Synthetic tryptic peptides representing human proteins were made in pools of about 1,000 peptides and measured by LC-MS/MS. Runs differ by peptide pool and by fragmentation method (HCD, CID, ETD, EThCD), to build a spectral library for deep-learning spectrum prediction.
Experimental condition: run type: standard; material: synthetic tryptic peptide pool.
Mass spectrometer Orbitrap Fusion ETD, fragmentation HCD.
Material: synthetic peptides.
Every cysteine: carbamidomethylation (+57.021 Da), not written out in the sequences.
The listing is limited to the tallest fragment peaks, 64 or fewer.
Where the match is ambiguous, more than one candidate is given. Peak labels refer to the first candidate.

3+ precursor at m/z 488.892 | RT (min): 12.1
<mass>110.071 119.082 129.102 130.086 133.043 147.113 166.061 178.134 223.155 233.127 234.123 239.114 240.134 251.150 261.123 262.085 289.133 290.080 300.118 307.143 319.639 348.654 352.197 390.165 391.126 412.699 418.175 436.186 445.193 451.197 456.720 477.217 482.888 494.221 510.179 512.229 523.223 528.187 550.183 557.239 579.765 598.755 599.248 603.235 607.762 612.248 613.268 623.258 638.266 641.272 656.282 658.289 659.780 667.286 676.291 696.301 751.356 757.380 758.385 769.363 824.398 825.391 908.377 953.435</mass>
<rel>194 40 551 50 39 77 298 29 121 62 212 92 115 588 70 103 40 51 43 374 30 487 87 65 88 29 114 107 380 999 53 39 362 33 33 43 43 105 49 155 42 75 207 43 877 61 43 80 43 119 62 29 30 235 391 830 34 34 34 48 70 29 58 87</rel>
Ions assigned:
imm(H)	110.071
y1-H2O	129.102
y1-NH3	130.086
imm(C(cam))	133.043
y1	147.113
a2	223.155
PY-CO internal	233.127
HT internal	239.114
b2	251.150
PY internal	261.123
TC internal	262.085
y2-H2O	289.133
CE internal	290.080
y2	307.143
y5++	348.654
b3	352.197
PYE internal	390.165
TCE internal	391.126
y6++	412.699
y3-H2O	418.175
y3	436.186
y10+++	451.197
precursor-H2O+++	482.888
b4-H2O	494.221
b4	512.229
HTCE internal	528.187
y8++	557.239
b9++	579.765
y9-H2O++	598.755
y4	599.248
y9++	607.762
a5	613.268
b5-H2O	623.258
b5	641.272
b10++	659.780
y10-H2O++	667.286
y10++	676.291
y5	696.301
b6-H2O	751.356
b6	769.363
y6	824.398
y6 M+1	825.391
y7	953.435
Suggested sequence: IHTCEKPYECK (0.99)
Mods: only the fixed ones
Calculated mass: 1463.6537 Da
Explained intensity: 83%
Precursor neutral mass: 1463.654 Da